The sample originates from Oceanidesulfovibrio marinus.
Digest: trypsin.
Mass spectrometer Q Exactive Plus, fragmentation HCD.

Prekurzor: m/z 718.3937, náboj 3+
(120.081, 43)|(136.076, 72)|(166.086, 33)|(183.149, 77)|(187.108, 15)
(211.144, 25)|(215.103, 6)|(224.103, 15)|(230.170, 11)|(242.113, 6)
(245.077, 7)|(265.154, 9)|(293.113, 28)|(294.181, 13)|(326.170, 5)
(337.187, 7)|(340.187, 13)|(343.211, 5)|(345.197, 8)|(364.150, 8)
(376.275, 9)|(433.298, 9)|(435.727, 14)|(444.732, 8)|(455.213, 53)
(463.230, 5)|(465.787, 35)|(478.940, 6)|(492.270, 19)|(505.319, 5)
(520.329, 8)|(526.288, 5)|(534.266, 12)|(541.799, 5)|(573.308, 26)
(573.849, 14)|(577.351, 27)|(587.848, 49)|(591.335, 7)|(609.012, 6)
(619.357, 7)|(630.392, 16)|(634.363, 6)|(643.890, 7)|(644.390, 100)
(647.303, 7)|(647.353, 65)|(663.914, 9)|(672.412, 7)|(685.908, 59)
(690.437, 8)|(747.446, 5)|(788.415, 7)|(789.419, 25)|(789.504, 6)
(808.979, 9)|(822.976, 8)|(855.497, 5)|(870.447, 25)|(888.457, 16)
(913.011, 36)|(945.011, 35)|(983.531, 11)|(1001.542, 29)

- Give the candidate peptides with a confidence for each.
  (tmt)-DIDK(tmt)PFLM(ox)PIEDVF, probability 0.98

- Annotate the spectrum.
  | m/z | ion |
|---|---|
| 166.086 | y1 |
| 265.154 | y2 |
| 345.197 | b1 |
| 573.308 | b3 |
| 465.787 | b4^2 |
| 587.848 | b6^2 |
| 644.390 | b7^2 |
| 822.976 | b10^2 |
| 945.011 | b12^2 |
| 340.187 | internal PIE |
| 455.213 | internal PIED |
| 120.081 | F immonium |
| 230.170 | tag ion |

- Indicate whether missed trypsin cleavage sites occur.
  Missed sites: 0.

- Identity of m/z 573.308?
  The ion b3 gives the peak at m/z 573.308; it corresponds to the first 3 residues (DID), charge 1+.

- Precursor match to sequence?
  Compared with the calculated m/z (718.3917), the error amounts to +2.8 ppm.